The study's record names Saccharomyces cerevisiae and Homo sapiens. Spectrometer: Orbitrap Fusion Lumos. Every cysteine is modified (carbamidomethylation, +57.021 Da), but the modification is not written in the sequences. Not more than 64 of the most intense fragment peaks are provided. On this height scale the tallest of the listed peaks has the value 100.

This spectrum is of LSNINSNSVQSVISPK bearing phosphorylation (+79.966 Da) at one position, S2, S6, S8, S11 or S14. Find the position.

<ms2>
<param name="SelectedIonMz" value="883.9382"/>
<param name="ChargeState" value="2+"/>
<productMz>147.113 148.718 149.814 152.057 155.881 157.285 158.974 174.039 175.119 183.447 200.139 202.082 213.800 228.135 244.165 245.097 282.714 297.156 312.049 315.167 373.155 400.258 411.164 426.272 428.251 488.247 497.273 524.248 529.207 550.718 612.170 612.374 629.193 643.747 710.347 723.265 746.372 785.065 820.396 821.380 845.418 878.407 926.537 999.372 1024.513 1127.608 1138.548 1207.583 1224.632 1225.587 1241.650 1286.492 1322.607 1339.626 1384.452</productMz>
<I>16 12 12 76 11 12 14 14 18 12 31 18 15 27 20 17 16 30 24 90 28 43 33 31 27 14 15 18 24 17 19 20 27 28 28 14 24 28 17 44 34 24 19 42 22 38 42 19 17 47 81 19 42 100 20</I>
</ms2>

The modified site is S14, giving LSNINSNSVQSVIS[+79.9663]PK. Checked against y3 at 411.164 and y4 at 524.248: S14 fits, no fit for S11. ion(s): y3 at 411.164, y4 at 524.248 and y6 at 710.347 | fits: S14 | does not fit: S8. The fragment evidence, y3 at 411.164, y6 at 710.347 and y10 at 1138.548, agrees with S14 but not with S6.

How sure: 0.99
Fragment annotation:
| m/z | ion |
|---|---|
| 147.113 | y1 |
| 200.139 | int NI-CO |
| 202.082 | int SN |
| 228.135 | int NI |
| 244.165 | y2 |
| 297.156 | b3-H2O |
| 315.167 | b3 |
| 400.258 | a4 |
| 411.164 | y3 |
| 426.272 | y4-H3PO4 |
| 428.251 | b4 |
| 524.248 | y4 |
| 612.374 | y6-H3PO4 |
| 710.347 | y6 |
| 820.396 | y7-H2O |
| 821.380 | y7-NH3 |
| 926.537 | y9-H3PO4 |
| 1024.513 | y9 |
| 1127.608 | y11-H3PO4 |
| 1138.548 | y10 |
| 1207.583 | y11-H2O |
| 1225.587 | y11 |
| 1241.650 | y12-H3PO4 |
| 1322.607 | y12-NH3 |
| 1339.626 | y12 |